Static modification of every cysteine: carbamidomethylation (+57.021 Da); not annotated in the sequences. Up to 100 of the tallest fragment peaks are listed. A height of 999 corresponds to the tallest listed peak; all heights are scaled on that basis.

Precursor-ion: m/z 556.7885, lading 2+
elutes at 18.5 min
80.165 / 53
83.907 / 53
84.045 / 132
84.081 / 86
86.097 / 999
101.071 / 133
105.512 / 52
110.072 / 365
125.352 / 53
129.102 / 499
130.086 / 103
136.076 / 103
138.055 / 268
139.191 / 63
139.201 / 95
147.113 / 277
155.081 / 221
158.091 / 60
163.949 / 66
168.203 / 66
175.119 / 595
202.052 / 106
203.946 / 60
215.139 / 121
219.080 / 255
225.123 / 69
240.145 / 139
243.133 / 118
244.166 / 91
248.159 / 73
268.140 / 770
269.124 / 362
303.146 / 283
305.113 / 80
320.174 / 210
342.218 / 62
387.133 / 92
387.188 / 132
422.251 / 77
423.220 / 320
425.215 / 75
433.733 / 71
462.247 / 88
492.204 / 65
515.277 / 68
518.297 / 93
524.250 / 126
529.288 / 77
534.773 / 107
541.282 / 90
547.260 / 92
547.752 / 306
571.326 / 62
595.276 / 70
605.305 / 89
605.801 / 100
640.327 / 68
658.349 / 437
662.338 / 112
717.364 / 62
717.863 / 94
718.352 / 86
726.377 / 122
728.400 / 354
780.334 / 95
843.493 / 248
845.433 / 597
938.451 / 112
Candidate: (-17.03)-QRPTETLER, probability 0.75
Fragment assignments: 175.12 (y1+), 518.30 (y4+), 845.43 (y7+), 423.22 (y7++), 268.14 (b2+), 595.28 (b5+), 938.45 (b8+), 158.09 (y1-NH3+), 84.05 (a1+), 240.15 (a2+), 86.10 (immonium L/I), 101.07 (immonium Q)

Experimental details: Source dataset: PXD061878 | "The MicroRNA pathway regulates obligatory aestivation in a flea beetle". The sample was taken from Psylliodes chrysocephalus. Experimental condition: material: whole body, adult females (pool of 4). Proteolysis was carried out with trypsin. Spectra were acquired by HCD fragmentation; the instrument was Q Exactive.